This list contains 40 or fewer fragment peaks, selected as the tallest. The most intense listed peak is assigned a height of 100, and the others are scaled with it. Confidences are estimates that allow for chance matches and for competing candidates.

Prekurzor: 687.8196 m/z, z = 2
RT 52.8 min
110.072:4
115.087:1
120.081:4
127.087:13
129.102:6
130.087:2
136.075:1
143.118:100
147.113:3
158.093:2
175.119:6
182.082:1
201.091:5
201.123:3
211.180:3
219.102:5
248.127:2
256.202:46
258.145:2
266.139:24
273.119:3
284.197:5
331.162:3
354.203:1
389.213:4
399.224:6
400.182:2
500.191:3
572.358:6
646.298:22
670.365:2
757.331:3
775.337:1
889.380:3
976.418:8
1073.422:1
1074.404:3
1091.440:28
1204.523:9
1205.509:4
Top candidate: (cam)-ILDSNEPC(cam)GGQK 85%
Mods: carbamidomethylation on the N-terminus and carbamidomethylation on C8 | Molecular formula: C55H91N17O22S | Calculated monoisotopic mass: 1373.6245 Da | Precursor mass error: +0.1 ppm | Intensity explained: 72% | Bond coverage: 8 of 11 | Neutral mass: 1373.625 Da
Explained peaks: [(129.102, "y1-H2O"), (130.087, "y1-NH3"), (143.118, "a1"), (147.113, "y1"), (256.202, "a2"), (258.145, "y2-NH3"), (284.197, "b2"), (389.213, "y4"), (399.224, "b3"), (500.191, "int PC(cam)GGQ"), (646.298, "y6"), (757.331, "y7-H2O"), (775.337, "y7"), (889.380, "y8"), (976.418, "y9"), (1073.422, "y10-H2O"), (1074.404, "y10-NH3"), (1091.440, "y10"), (1204.523, "y11")]

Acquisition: The sample is from Homo sapiens. Sample conditions: material: skin stratum corneum (tape strip); clinical group: normal skin. The sample was digested using trypsin. How were the spectra acquired? On Q Exactive, using HCD.